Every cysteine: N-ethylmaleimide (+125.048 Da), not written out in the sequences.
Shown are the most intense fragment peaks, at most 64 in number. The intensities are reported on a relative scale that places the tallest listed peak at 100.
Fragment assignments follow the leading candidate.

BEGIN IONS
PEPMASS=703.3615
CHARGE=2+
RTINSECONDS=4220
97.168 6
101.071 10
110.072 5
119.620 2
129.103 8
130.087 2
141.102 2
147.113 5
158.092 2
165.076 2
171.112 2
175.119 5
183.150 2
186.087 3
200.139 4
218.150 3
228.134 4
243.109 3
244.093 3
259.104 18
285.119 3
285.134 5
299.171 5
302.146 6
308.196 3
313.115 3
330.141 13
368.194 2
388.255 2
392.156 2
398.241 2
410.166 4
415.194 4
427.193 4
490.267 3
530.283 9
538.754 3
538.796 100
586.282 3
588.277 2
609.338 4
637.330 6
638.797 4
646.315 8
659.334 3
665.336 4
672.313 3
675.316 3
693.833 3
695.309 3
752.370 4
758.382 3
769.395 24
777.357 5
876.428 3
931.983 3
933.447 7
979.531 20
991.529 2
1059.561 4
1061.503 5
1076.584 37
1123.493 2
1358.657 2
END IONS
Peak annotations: 538.796 y10++ | 1076.584 y10 | 769.395 y7 | 979.531 y9 | 259.104 b3 | 330.141 b4 | 530.283 y10-NH3++ | 637.330 b7 | 302.146 a4 | 410.166 b5-NH3 | 752.370 y7-NH3 | 427.193 b5 | 609.338 a7 | 1059.561 y10-NH3 | 415.194 y4 | 313.115 b4-NH3 | 186.087 int(NA) | 308.196 int(PPL) | 490.267 y9++ | 243.109 int(GNA) | 991.529 b10 | 158.092 int(NA-CO)
Match: SGNAPPLPTRPANN
Confidence in the match: probable
Modifications: none; Chemical formula: C59H96N20O20; Calculated mass: 1404.7110 Da; Cleavages seen: 5 of 13; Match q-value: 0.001; Protein: phosphoinositide 5-phosphatase (Synj, Q5U0V7); Location: 1205-1218; Species: Drosophila melanogaster; Residues the ladder does not order: S1-N3, P6-L7, P8-R10, P11-N14

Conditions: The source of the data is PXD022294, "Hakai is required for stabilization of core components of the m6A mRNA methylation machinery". Biological source: Drosophila melanogaster. S2R+ cells depleted by dsRNA over 6 days, MG132 for 6 h before RIPA lysis; SILAC heavy/light lysates mixed 1:1, in-gel trypsin digestion, C18 StageTips; LC-MS/MS on Q Exactive Plus, MaxQuant quantification. The sample: strain: S2R+; material: cells; genotype: control knockdown (lacZ dsRNA). The peptides result from digestion with trypsin. These are HCD spectra acquired on Q Exactive Plus.